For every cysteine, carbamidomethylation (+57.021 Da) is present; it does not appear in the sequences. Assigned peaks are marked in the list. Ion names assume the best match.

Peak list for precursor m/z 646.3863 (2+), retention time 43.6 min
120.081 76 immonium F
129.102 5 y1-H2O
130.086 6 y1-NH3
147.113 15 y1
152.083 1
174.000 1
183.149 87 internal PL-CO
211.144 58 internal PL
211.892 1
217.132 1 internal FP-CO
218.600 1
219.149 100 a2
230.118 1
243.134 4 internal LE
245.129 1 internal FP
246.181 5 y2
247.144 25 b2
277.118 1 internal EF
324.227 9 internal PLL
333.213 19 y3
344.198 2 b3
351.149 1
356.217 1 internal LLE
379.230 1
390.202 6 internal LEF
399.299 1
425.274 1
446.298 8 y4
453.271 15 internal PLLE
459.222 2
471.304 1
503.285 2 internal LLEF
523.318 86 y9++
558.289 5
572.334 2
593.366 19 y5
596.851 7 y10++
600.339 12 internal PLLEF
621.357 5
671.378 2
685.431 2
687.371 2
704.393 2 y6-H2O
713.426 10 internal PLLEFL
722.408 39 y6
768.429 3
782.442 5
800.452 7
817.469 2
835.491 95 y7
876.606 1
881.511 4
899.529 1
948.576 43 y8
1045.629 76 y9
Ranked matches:
  VFPLLEFLSVK, probability 99%
PTMs: none
Formula: C65H102N12O15
Calculated monoisotopic mass: 1290.7588 Da
Error: -0.6 ppm
Explained intensity: 94%
Backbone bonds with an ion: 10 of 10
Protein: Eukaryotic translation initiation factor 3 subunit E (EIF3E, P60228)
Location: 19-29
Species: Homo sapiens
Observed mass: 1290.758 Da

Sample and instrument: The sample analysed here came from Homo sapiens. Recorded for this sample: run type: fraction series; strain: Hep3B; material: cells; health: hepatocellular carcinoma; method: Q Exactive, data-dependent LC-MS/MS; fraction: fraction 24. Dissociation method: HCD.